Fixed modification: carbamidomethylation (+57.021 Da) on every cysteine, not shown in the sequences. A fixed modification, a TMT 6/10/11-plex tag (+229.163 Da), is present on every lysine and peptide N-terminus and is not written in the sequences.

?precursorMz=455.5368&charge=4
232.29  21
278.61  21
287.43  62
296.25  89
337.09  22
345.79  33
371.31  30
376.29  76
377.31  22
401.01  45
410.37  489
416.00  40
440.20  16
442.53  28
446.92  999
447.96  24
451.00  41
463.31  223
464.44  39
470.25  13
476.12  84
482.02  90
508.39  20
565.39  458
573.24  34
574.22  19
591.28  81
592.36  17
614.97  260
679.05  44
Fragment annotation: y1 +K at 376.29, y2 +S at 463.31, y2 2+ at 232.29, y3 +Q at 591.28, y3 2+ at 296.25, y4 2+ +V at 345.79, b5 2+ at 508.39, b6 2+ +N at 565.39, b7 2+ +V at 614.97, b8 2+ +Q at 679.05, y1 iso1 at 377.31, y2 iso1 at 464.44, y3 iso1 at 592.36
Putative IDs:
  KLDLSNVQSK, confident
Formula: C72[13C]12H146N17[15N]3O23; Error: -0.1 ppm; Intensity explained: 40%; Observed mass: 1818.118 Da

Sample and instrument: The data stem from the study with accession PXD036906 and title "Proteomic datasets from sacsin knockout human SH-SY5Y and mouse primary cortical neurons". The sample is from Mus musculus. The digest was prepared with trypsin. Spectra were acquired by CID fragmentation. Low-resolution MS/MS; allow 0.5 m/z on fragment masses.